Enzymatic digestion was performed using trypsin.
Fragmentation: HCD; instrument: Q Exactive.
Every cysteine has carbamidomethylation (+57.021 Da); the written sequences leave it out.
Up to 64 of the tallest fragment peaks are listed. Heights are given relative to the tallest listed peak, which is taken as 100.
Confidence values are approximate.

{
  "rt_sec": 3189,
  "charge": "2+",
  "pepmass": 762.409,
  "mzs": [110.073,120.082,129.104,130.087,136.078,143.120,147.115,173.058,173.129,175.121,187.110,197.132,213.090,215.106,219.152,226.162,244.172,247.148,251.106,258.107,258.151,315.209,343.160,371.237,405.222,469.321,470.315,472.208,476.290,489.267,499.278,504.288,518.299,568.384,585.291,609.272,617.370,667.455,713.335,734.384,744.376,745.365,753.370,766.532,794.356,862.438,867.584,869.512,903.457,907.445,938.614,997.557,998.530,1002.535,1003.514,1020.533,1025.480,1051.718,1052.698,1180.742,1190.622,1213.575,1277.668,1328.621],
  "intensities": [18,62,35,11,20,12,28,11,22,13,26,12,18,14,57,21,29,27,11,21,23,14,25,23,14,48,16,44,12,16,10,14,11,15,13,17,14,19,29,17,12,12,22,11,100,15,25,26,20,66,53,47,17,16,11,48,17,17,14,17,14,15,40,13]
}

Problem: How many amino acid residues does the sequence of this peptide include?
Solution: Peptide length = 14 residues.

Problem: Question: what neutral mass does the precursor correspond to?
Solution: Applying (m/z − 1.00728) × 2 yields 1522.803 Da.

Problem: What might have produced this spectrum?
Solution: FVSGLLIGQCSSQK
Confidence: almost certain, 99%
Close rivals: nothing close

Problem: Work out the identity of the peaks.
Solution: 147.115 is y_1 +K, 609.272 is y_5, 794.356 is y_7 +GQ, 907.445 is y_8 +I, 1020.533 is y_9 +L, 1190.622 is y_11 +GL, 1277.668 is y_12 +S, 247.148 is b_2 +FV, 504.288 is b_5 +SGL, 617.370 is b_6 +L, 129.104 is y_1-H2O, 130.087 is y_1-NH3, 258.151 is y_2-NH3, 219.152 is a_2, 476.290 is a_5, 120.082 is imm(F)

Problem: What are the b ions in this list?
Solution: b2, b5 and b6.

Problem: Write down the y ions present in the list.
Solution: y1, y5, y7, y8, y9, y11 and y12.

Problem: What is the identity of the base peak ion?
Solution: At m/z 794.356: y_7, corresponding to the last 7 residues (GQCSSQK), charge 1+.

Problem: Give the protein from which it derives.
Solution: Protein odr-4 homolog (ODR4, Q5SWX8), residues 25 to 38.